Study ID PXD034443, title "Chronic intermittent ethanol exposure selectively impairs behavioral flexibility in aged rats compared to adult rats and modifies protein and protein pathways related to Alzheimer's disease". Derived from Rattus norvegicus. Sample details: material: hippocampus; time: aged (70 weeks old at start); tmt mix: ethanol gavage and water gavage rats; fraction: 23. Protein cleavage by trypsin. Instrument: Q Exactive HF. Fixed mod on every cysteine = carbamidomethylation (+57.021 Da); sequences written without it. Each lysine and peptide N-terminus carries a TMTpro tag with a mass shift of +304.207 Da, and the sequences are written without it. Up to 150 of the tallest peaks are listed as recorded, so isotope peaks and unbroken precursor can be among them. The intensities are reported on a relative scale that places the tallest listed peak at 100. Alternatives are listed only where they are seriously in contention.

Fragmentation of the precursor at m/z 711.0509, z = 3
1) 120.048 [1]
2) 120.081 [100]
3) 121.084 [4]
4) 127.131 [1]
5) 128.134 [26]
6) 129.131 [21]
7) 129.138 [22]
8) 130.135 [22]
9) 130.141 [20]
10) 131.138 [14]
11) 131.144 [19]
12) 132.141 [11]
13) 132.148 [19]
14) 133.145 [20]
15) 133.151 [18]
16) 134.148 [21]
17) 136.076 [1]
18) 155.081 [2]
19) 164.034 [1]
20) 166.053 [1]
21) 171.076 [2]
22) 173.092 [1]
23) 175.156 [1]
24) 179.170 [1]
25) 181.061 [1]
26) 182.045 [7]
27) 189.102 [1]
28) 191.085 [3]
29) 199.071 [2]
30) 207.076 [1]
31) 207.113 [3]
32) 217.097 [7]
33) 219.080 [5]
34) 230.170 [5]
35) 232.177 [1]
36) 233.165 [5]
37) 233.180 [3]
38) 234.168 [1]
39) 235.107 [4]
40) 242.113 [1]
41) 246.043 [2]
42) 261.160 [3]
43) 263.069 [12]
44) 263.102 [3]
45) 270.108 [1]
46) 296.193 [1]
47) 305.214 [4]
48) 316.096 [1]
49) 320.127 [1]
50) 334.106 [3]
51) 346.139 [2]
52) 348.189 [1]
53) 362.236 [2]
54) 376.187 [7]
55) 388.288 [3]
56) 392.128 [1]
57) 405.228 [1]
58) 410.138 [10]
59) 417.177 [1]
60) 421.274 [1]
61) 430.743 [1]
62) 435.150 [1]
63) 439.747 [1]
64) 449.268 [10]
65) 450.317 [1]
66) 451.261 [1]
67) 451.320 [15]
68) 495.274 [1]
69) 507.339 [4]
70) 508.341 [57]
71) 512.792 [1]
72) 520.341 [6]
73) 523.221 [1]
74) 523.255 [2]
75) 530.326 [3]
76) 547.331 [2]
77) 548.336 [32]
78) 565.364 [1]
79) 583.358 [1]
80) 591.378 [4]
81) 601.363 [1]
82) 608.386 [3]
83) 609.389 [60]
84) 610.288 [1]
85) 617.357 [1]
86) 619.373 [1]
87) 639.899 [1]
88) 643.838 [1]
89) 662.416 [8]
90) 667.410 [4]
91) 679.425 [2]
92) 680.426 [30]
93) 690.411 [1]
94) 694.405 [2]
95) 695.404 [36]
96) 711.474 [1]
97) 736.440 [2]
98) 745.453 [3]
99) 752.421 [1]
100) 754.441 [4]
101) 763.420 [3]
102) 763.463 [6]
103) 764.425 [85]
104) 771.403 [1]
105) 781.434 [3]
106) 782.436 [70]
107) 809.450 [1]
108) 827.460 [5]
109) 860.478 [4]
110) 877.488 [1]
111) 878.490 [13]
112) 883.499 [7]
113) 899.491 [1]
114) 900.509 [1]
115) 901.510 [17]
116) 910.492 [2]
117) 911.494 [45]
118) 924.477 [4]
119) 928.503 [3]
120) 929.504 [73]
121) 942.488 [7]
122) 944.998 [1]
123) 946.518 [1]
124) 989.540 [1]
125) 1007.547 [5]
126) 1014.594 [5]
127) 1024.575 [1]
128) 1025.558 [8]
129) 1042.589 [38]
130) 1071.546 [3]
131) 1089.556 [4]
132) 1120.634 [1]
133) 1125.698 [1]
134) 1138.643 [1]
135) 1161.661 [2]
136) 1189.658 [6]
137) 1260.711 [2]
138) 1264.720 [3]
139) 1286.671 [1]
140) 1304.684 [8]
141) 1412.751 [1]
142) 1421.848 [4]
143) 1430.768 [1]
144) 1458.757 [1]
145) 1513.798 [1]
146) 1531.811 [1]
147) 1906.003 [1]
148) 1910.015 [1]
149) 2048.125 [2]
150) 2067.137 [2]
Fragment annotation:
* 120.081 = immonium F
* 764.425 = b5-H2O+
* 929.504 = b6+
* 782.436 = b5+
* 609.389 = y3+
* 508.341 = y2+
* 911.494 = b6-H2O+
* 1042.589 = b7+
* 695.404 = b4+
* 548.336 = b3+
* 680.426 = y4+
* 128.134 = reporter
* 129.138 = reporter
* 130.135 = reporter
* 129.131 = reporter
* 134.148 = reporter
* 133.145 = reporter
* 130.141 = reporter
* 132.148 = reporter
* 131.144 = reporter
* 133.151 = reporter
* 901.510 = a6+
* 451.320 = y1+
* 131.138 = reporter
* 878.490 = y6-CH4SO+
* 263.069 = DM[+15.9949] internal
* 132.141 = reporter
* 410.138 = FDM[+15.9949] internal
* 449.268 = b2+
* 1304.684 = b9+
* 662.416 = y4-H2O+
* 1025.558 = y7-CH4SO+
* 942.488 = y6+
* 217.097 = FS-H2O internal
* 376.187 = LFD internal
* 1189.658 = b8+
* 763.463 = y5-CH4SO+
* 520.341 = a3+
* 233.165 = FL-CO internal
* 1014.594 = a7+
* 827.460 = y5+
* 219.080 = M[+15.9949]A internal
* 1089.556 = y7+
* 667.410 = a4+
* 591.378 = y3-H2O+
* 305.214 = tag ion
* 754.441 = a5+
* 924.477 = y6-H2O+
* 235.107 = FS internal
* 121.084 = immonium F isotope
* 261.160 = FL internal
* 334.106 = DM[+15.9949]A internal
* 191.085 = M[+15.9949]A-CO internal
* 207.113 = FS-CO internal
* 263.102 = FD internal
* 530.326 = b3-H2O+
* 1071.546 = y7-H2O+
* 362.236 = b1+
* 523.255 = FLFD internal
* 1161.661 = a8+
* 155.081 = AT-H2O internal
* 405.228 = y5-H2O++
* 1024.575 = b7-H2O+
* 809.450 = y5-H2O+
* 1138.643 = y8-CH4SO+
* 348.189 = SFL internal
* 320.127 = M[+15.9949]AT internal
* 421.274 = a2+
* 523.221 = LFDM[+15.9949] internal
* 173.092 = AT internal
* 1458.757 = b11-CH4SO+
* 296.193 = y3-H2O++
* 127.131 = reporter
* 1286.671 = b9-H2O+
* 234.168 = FL-CO internal isotope
Suggested sequence: GSVFSFLFDM[+15.9949]ATGK (high)
Modifications: oxidation on M10
Elemental formula: C86[13C]14H153N17[15N]4O27S
Error: -0.4 ppm
Backbone bonds with an ion: 13 of 13
Observed mass: 2130.131 Da
Residues the ladder does not order: none